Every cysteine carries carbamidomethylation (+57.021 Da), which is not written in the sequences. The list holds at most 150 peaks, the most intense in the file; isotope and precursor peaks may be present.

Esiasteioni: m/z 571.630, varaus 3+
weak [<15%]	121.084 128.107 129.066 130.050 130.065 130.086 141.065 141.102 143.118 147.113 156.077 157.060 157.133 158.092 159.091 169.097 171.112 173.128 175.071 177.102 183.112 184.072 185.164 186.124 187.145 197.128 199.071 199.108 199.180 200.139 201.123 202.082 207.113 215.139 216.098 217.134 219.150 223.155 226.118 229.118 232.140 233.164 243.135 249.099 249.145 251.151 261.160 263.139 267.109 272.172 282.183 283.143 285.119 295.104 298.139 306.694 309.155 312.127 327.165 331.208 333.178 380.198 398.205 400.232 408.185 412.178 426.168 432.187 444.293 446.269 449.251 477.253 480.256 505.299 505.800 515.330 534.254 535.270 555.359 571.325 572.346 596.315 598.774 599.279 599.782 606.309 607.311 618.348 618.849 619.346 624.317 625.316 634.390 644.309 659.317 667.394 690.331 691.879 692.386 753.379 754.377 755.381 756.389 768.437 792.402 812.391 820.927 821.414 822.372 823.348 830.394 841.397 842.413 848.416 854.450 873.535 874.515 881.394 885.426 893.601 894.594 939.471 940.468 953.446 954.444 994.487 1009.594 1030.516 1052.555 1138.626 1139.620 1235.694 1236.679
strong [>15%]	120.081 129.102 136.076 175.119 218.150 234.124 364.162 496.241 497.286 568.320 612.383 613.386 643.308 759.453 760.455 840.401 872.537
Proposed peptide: AGSN[Deamidated]FPEHIFPALVGR 0.90; else AGSNFPEHIFPALVGR via the M+1 peak 0.10
Modified residues: deamidation on N4
Share of listed intensity explained: 39%
Bond coverage: 15 of 15
Species: Homo sapiens
Measured neutral mass: 1711.868 Da
Order not fixed by the main ion series: none
Fragment assignments, taking the likeliest candidate: 120.081 is Imm-F; 121.084 is Imm-F isotope; 129.066 is b2; 158.092 is y1-17; 175.119 is y1; 216.098 is b3; 232.140 is y2; 282.183 is int(PAL); 306.694 is y6(2+); 331.208 is y3; 364.162 is int(PEH); 444.293 is y4; 505.299 is y9(2+); 505.800 is y9(2+) isotope; 515.330 is y5; 612.383 is y6; 613.386 is y6 isotope; 618.348 is y11(2+); 618.849 is y11(2+) isotope; 619.346 is y11(2+) 2nd isotope; 624.317 is int(PEHIF); 625.316 is int(PEHIF) isotope; 691.879 is y12(2+); 692.386 is y12(2+) isotope; 759.453 is y7; 760.455 is y7 isotope; 821.414 is y15(2+); 872.537 is y8; 873.535 is y8 isotope; 1009.594 is y9; 1138.626 is y10; 1139.620 is y10 isotope; 1235.694 is y11

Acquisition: The sample derives from Homo sapiens. Sample conditions: strain: OVISE; material: cultured cells; genotype: ARID1A mutant with tet-inducible wild-type ARID1A; treatment: vehicle (DMSO); time: 96 h; medium: RPMI 1640 with 10% fetal calf serum. Fragmentation = HCD.